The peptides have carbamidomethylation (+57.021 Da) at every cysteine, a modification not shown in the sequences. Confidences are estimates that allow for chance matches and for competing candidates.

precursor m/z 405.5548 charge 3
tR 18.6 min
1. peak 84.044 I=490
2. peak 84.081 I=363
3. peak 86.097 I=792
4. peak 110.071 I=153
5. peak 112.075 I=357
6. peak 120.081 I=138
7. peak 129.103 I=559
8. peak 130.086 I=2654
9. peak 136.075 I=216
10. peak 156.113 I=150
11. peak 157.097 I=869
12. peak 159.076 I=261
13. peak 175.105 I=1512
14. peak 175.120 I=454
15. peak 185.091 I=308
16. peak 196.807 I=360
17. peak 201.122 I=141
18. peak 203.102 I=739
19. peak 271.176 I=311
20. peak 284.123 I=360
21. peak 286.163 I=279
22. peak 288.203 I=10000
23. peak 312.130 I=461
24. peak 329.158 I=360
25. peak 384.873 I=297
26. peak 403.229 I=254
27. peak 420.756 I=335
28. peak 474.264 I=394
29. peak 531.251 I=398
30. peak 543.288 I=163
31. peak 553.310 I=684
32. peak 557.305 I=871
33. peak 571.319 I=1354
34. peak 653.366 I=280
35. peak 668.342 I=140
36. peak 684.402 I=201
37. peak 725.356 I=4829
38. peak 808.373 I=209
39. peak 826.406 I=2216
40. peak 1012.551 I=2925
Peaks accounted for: 175.120 y1 +R | 288.203 y2 +I | 403.229 y3 +D | 474.264 y4 +A | 571.319 y5 +P | 286.163 y5++ | 684.402 y6 +I | 420.756 y7++ +R | 1012.551 y9 +GD | 557.305 y10++ +T | 203.102 b2 +TT | 531.251 b5 +GDR | 271.176 y2-NH3 | 553.310 y5-H2O | 185.091 b2-H2O | 175.105 a2 | 159.076 int(TG) | 284.123 int(PAD) | 329.158 int(GDR) | 86.097 immonium L/I
Match: TTGDRIPADIR 0.99
Modifications: none
Chemical formula: C50H87N17O18
Calculated monoisotopic mass: 1213.6415 Da
Bonds covered: 9 of 10
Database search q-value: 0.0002
Termini: one end was not made by the enzyme
Residues the ladder does not order: G3-D4

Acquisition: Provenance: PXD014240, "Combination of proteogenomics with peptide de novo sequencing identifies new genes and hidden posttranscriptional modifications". In terms of species, the sample is from Sordaria macrospora. Conditions of this sample: strain: R19027 (wild type); genotype: wild type; genome: PRJNA391581; material: mycelium; time: 7 days; medium: BMM liquid medium; method: trypsin digestion, pH 8. Peptides were generated by digestion with trypsin.